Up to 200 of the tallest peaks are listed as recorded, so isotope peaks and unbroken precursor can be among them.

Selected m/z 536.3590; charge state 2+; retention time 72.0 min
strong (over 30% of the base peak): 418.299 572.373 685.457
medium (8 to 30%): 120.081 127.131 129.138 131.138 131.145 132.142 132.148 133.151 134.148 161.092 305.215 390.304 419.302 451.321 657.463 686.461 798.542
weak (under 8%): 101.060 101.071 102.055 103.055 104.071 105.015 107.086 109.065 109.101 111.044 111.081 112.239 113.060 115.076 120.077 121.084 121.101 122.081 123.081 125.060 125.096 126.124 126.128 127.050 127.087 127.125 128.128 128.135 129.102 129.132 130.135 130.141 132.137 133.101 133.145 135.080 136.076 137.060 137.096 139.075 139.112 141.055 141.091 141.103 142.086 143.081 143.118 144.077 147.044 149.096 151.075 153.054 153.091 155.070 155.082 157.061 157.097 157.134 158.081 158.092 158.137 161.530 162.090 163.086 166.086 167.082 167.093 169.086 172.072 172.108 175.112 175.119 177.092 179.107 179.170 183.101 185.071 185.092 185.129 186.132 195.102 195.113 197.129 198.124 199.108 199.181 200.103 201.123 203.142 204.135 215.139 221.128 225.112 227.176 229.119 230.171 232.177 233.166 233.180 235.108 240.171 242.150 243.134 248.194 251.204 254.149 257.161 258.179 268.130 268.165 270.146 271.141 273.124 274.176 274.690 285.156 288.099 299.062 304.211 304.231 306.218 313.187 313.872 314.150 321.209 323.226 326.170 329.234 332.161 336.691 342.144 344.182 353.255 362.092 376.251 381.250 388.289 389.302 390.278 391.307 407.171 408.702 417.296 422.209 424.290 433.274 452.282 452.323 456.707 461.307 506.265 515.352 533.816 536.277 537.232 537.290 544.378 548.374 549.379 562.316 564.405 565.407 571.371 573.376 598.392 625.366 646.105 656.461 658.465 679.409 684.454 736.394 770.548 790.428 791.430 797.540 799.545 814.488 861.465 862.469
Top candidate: [TMTpro]-IPGIIIAA (95%)
Modified residues: a TMTpro tag on the N-terminus; Elemental formula: C45[13C]7H91N9[15N]2O12; Calculated mass: 1070.7024 Da; Precursor error: +1.0 ppm; Source protein: DNA replication licensing factor MCM5 (MCM5, P33992); Location: 151-158; Measured neutral mass: 1070.703 Da; Cleavage: one end was not made by the enzyme; Order not shown by the fragments: none
Peak assignments: 126.12 reporter ion; 126.13 reporter ion; 127.09 int(PG-CO); 127.13 reporter ion; 127.13 reporter ion; 128.13 reporter ion; 128.14 reporter ion; 129.13 reporter ion; 129.14 reporter ion; 130.14 reporter ion; 130.14 reporter ion; 131.14 reporter ion; 131.15 reporter ion; 132.14 reporter ion; 132.14 reporter ion; 132.15 reporter ion; 133.15 reporter ion; 133.15 reporter ion; 134.15 reporter ion; 143.08 y2-H2O; 155.08 int(PG); 157.13 int(IA-CO); 158.14 int(IA-CO) isotope; 161.09 y2; 185.13 int(IA); 186.13 int(IA) isotope; 199.18 int(II-CO); 227.18 int(II); 268.17 int(PGI); 274.18 y3; 305.22 intact tag; 306.22 intact tag isotope; 381.25 int(PGII); 390.30 a1; 391.31 a1 isotope; 418.30 b1; 419.30 b1 isotope; 515.35 b2; 544.38 a3; 572.37 b3; 573.38 b3 isotope; 657.46 a4; 658.47 a4 isotope; 685.46 b4; 686.46 b4 isotope; 770.55 a5; 798.54 b5; 799.55 b5 isotope

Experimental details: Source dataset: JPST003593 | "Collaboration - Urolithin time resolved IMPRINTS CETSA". Organism: Homo sapiens. Sample details: strain: HEK293; material: cells; fraction: 18. Protein digestion was performed with trypsin. Fragmentation: HCD; instrument: Q Exactive.